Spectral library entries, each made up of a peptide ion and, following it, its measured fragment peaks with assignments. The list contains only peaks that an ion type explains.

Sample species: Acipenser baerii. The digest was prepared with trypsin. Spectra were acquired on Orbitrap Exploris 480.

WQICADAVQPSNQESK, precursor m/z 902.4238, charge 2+
159.091 42 immonium W
234.144 4 y(2)
287.149 4 a(2)
298.119 26 b(2)-NH3
315.145 46 b(2)
361.119 5 internal-CADA
428.231 7 b(3)
491.247 4 y(4)
556.236 8 internal-PSNQE
605.286 7 y(5)
643.268 4 internal-PSNQES
692.320 4 y(6)
789.373 100 y(7)
887.411 4 b(8)
917.432 15 y(8)
1016.501 17 y(9)
1087.540 18 y(10)
1202.566 14 y(11)
1273.603 10 y(12)
1359.592 3 y(13)-NH3
1376.612 30 y(13)
1489.697 28 y(14)
How sure: 99%

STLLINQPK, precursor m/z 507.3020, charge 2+
101.070 17 immonium Q
129.101 31 y(1)-H2O
161.092 34 a(2)
189.087 31 b(2)
199.180 58 internal-LL-CO
227.175 26 internal-LL
244.166 48 y(2)
284.164 62 b(3)-H2O
302.171 14 b(3)
356.193 18 internal-INQ
486.269 37 y(4)
599.351 86 y(5)
712.436 100 y(6)
825.520 41 y(7)
How sure: 99%

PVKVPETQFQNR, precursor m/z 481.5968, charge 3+
101.070 22 immonium Q
120.081 34 immonium F
169.135 48 a(2)
175.118 51 y(1)
197.128 14 b(2)
289.161 14 y(2)
417.220 34 y(3)
424.292 29 b(4)
564.290 100 y(4)
675.322 40 y(5)-NH3
793.395 32 y(6)
1001.471 17 y(8)-H2O
How sure: 99%

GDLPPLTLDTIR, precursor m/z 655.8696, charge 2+
173.056 1 b(2)
175.119 3 y(1)
211.144 3 internal-LP
286.140 4 b(3)
308.196 2 internal-LPP
389.250 5 y(3)
617.362 5 y(5)
637.352 2 internal-PPLTLD
718.410 14 y(6)
831.493 9 y(7)
910.533 3 y(8)-H2O
928.546 65 y(8)
1025.599 100 y(9)
How sure: 99%

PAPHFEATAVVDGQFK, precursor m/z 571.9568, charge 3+
110.071 43 immonium H
120.080 45 immonium F
147.111 31 y(1)
294.181 47 y(2)
403.214 29 b(4)
479.261 60 y(4)
594.288 89 y(5)
679.321 67 b(6)
693.357 100 y(6)
750.355 56 b(7)
792.430 36 y(7)
833.393 51 b(8)-H2O
863.463 27 y(8)
922.444 34 b(9)
How sure: 99%

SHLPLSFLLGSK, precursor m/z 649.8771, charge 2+
110.071 5 immonium H
147.110 4 y(1)
223.155 2 internal-HL-CO
225.098 100 b(2)
251.149 3 internal-HL
261.161 1 internal-FL
291.166 6 y(3)
298.177 3 internal-PLS
320.171 8 b(3)-H2O
338.182 49 b(3)
404.250 8 y(4)
445.244 6 internal-PLSF
558.329 10 internal-PLSFL
664.408 4 y(6)
671.413 8 internal-PLSFLL
751.436 7 y(7)
864.511 4 y(8)
943.558 6 y(9)-H2O
961.572 83 y(9)
1074.658 17 y(10)
How sure: 99%